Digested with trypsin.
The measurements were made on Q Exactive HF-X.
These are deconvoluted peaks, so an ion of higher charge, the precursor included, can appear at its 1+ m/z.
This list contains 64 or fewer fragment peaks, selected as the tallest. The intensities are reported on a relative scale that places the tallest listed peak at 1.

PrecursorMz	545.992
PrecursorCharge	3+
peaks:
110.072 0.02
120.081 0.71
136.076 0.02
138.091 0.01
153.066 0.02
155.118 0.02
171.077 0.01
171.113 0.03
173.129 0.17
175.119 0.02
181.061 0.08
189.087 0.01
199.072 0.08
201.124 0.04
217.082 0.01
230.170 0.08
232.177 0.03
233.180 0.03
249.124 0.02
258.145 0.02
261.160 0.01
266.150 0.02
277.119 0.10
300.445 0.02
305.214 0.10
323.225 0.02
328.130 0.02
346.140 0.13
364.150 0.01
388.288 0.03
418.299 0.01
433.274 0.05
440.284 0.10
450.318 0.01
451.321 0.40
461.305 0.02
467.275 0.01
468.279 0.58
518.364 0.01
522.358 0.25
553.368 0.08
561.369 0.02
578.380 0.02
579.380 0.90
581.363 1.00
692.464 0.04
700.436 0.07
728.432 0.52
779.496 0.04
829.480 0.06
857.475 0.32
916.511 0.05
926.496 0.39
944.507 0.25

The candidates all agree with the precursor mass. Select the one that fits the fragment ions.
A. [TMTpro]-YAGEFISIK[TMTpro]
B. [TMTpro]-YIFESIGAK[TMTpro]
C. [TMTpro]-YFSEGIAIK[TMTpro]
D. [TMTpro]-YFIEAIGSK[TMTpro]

Candidate B. Matched b and y fragment ions: 2 for A, 10 for B, 2 for C and 5 for D.

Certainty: firm, 99%
Annotation: 451.321 y1 | 522.358 y2 | 579.380 y3 | 692.464 y4 | 779.496 y5 | 468.279 b1 | 581.363 b2 | 728.432 b3 | 857.475 b4 | 944.507 b5 | 561.369 y3-H2O | 926.496 b5-H2O | 440.284 a1 | 553.368 a2 | 700.436 a3 | 829.480 a4 | 916.511 a5 | 171.113 int(IG) | 173.129 int(SI-CO) | 189.087 int(ES-CO) | 199.072 int(ES-H2O) | 201.124 int(SI) | 217.082 int(ES) | 249.124 int(FE-CO) | 258.145 int(SIG) | 261.160 int(IF) | 277.119 int(FE) | 346.140 int(FES-H2O) | 364.150 int(FES) | 120.081 Imm-F | 136.076 Imm-Y | 305.214 whole tag